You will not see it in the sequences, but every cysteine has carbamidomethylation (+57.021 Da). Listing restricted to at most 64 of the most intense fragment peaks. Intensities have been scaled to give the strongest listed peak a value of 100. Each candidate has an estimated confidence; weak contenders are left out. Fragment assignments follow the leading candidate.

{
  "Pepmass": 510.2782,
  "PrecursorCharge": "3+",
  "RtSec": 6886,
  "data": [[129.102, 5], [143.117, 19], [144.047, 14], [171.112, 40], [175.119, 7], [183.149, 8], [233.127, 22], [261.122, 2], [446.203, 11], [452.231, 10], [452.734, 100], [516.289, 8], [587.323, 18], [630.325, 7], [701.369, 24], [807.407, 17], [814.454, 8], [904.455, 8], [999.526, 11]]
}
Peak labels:
- 175.119: y1
- 516.289: y4
- 701.369: y6
- 814.454: y7
- 999.526: y9
- 630.325: y11(2+)
- 171.112: b2
- 587.323: b6
- 143.117: a2
- 233.127: internal PY-28
- 261.122: internal PY
- 446.203: internal PYGQ
Likeliest peptide: VAVPYGQLNANQVR, probability 99%
Modifications: none; Elemental formula: C67H109N21O20; Calculated mass: 1527.8158 Da; Intensity explained: 53%; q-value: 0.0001; Organism: Pseudomonas putida; Order not shown by the fragments: V1-A2, P4-Y5, N9-A10, N11-V13

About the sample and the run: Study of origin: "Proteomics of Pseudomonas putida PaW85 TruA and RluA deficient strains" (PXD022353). The sample was obtained from Pseudomonas putida KT2440. Sample conditions: strain: PaW85 (KT2440 isogenic); material: whole cells; genotype: rluA deletion; medium: M9 glucose + casamino acids; time: mid-log phase. Digest: trypsin. Tandem mass spectra were obtained on LTQ Orbitrap XL.